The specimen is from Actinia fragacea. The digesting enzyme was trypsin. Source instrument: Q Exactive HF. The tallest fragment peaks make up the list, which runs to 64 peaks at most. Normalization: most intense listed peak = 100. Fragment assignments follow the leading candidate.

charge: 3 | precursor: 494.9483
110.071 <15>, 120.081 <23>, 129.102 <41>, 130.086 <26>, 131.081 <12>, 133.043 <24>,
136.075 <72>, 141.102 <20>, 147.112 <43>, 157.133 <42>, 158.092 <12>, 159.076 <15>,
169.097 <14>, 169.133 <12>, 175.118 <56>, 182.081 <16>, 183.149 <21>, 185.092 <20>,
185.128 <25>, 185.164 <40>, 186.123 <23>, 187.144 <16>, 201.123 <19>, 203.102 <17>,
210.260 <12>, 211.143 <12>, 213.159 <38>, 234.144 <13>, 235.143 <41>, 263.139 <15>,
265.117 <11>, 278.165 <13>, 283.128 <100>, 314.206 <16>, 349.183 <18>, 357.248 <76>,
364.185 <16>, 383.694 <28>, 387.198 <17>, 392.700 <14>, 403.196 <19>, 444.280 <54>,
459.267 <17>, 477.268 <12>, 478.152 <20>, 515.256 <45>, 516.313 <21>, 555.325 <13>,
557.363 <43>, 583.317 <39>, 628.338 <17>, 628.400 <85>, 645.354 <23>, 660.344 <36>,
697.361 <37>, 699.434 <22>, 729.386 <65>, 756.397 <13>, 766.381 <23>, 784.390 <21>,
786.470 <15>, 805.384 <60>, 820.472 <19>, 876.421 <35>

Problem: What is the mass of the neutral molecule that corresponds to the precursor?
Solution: 1481.823 Da, obtained as 3 × (m/z − 1.00728).

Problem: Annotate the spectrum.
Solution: 129.102: y1-H2O, 130.086: y1-NH3, 147.112: y1, 203.102: a2, 349.183: b6^2+, 357.248: y3, 383.694: b7-H2O^2+, 387.198: b3, 392.700: b7^2+, 444.280: y4, 555.325: a5, 557.363: y5, 583.317: b5, 628.400: y6, 660.344: b13-NH3^2+, 697.361: b6, 699.434: y7, 756.397: a7, 766.381: b7-H2O, 784.390: b7, 786.470: y8

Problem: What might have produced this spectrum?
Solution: {"TERPVNSAALSPIK": "99%"}